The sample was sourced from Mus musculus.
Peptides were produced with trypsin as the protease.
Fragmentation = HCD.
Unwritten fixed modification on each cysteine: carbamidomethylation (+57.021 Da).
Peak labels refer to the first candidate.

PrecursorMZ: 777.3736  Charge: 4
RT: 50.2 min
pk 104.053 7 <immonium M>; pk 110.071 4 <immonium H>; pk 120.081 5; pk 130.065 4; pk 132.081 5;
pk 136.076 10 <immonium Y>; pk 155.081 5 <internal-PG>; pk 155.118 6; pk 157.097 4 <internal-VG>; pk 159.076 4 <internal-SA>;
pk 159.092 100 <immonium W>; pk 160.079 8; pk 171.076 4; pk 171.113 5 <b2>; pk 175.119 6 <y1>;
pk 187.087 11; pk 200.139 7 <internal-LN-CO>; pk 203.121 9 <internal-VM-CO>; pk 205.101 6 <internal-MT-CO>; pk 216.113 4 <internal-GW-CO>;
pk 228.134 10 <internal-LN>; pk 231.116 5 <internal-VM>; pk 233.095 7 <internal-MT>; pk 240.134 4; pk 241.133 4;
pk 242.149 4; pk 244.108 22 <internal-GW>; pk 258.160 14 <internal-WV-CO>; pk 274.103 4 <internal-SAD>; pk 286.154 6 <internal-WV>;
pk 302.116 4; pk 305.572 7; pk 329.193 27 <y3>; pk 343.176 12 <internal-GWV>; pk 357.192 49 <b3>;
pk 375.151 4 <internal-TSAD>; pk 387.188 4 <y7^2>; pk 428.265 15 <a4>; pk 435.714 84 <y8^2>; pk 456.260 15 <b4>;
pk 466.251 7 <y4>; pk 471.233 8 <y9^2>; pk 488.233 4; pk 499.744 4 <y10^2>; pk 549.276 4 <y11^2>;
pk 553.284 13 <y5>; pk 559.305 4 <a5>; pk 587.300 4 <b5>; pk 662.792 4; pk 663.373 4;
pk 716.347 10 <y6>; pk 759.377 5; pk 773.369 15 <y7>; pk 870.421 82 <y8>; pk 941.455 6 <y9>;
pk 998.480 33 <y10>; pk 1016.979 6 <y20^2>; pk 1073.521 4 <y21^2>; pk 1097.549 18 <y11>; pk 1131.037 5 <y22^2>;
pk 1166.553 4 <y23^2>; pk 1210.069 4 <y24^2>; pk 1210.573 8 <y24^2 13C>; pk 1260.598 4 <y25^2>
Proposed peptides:
1. LGWVMTSADLNQDGHGDLVVGAPGYSHPGR (0.99)
Modifications: none
Molecular formula: C135H204N40O43S
Calculated mass: 3105.4727 Da
Precursor error: -2.4 ppm
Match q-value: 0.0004
Species: Mus musculus
Observed mass: 3105.465 Da